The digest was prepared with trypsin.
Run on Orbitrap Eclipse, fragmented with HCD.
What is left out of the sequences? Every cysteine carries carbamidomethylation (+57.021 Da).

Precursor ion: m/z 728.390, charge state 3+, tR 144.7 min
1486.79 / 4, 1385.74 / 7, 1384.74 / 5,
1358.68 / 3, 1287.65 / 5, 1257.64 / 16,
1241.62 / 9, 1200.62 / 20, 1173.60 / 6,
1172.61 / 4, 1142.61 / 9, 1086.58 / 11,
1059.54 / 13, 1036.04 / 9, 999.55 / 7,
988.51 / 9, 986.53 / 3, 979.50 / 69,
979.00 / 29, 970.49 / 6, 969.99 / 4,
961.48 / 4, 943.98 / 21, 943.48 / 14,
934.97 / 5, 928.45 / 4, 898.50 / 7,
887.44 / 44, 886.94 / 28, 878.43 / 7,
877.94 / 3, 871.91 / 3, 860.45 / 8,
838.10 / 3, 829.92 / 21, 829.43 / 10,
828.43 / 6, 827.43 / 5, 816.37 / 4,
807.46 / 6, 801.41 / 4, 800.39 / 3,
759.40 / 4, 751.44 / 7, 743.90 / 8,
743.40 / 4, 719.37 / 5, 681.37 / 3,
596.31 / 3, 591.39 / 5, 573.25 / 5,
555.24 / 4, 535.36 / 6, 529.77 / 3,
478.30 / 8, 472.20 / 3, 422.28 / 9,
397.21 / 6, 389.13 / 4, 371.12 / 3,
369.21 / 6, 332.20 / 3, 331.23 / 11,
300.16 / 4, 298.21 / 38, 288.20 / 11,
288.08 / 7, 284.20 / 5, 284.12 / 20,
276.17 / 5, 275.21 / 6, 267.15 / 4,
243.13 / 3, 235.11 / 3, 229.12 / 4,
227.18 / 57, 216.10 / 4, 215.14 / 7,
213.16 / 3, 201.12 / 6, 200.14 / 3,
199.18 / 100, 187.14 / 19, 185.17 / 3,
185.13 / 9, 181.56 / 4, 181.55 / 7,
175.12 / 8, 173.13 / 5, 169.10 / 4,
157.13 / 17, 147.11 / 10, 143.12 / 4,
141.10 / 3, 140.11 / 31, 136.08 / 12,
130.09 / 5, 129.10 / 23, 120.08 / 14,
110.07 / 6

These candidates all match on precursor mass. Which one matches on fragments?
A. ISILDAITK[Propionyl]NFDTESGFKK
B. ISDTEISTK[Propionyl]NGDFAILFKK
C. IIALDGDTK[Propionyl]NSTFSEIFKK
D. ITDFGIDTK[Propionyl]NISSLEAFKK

C, namely IIALDGDTK[Propionyl]NSTFSEIFKK. In terms of matched b and y ions, the counts are 5 for A, 5 for B, 17 for C and 4 for D.

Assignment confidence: 90%
Fragment assignments:
| m/z | ion |
|---|---|
| 147.11 | y1 |
| 275.21 | y2 |
| 422.28 | y3 |
| 535.36 | y4 |
| 751.44 | y6 |
| 898.50 | y7 |
| 999.55 | y8 |
| 1086.58 | y9 |
| 1200.62 | y10 |
| 1384.74 | y11 |
| 743.40 | y12 2+ |
| 829.43 | y14 2+ |
| 886.94 | y15 2+ |
| 943.48 | y16 2+ |
| 979.00 | y17 2+ |
| 227.18 | b2 |
| 298.21 | b3 |
| 129.10 | y1-H2O |
| 130.09 | y1-NH3 |
| 877.94 | y15-H2O 2+ |
| 878.43 | y15-NH3 2+ |
| 934.97 | y16-NH3 2+ |
| 969.99 | y17-H2O 2+ |
| 970.49 | y17-NH3 2+ |
| 199.18 | a2 |
| 288.08 | internal-DGD |
| 300.16 | internal-ALD |
| 389.13 | internal-DGDT |
| 120.08 | F immonium |
| 887.44 | y15 2+ 13C |
| 943.98 | y16 2+ 13C |
| 1385.74 | y11 13C |